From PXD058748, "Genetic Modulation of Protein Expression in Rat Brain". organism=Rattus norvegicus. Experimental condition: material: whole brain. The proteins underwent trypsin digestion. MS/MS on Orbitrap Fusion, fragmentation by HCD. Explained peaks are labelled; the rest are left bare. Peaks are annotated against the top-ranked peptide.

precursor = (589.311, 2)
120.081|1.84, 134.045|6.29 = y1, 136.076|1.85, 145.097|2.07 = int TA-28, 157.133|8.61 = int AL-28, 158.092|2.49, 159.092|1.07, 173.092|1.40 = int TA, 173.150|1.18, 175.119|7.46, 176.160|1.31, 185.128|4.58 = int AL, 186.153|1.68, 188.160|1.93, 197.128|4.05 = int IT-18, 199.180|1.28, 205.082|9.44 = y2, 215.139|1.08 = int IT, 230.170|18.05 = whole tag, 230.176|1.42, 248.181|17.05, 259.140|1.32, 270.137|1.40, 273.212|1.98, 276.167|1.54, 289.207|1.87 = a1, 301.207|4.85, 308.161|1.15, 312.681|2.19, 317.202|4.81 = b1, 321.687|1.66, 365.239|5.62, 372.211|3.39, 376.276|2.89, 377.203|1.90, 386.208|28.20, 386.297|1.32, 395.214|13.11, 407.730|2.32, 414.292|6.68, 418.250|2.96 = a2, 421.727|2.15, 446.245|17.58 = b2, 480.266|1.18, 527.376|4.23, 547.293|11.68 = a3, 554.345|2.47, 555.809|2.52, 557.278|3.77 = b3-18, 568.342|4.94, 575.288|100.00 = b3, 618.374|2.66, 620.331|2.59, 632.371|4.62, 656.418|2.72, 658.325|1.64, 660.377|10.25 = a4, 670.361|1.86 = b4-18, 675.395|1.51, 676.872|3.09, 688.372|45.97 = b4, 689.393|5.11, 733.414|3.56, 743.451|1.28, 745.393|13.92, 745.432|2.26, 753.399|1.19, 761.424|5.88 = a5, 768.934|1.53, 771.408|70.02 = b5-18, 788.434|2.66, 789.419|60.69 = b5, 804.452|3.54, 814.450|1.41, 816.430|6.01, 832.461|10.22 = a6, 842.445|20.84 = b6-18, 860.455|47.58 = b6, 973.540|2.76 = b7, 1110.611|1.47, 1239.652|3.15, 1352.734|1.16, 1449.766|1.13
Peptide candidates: {"(+229.16)-SEEITALAD": 0.99}
PTMs: a TMT 6/10/11-plex tag on the N-terminus; Formula: C47[13C]4H85N10[15N]O20; Calculated mass: 1176.6077 Da; Intensity explained: 70%; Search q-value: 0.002; Taxon: Rattus norvegicus; Precursor neutral mass: 1176.607 Da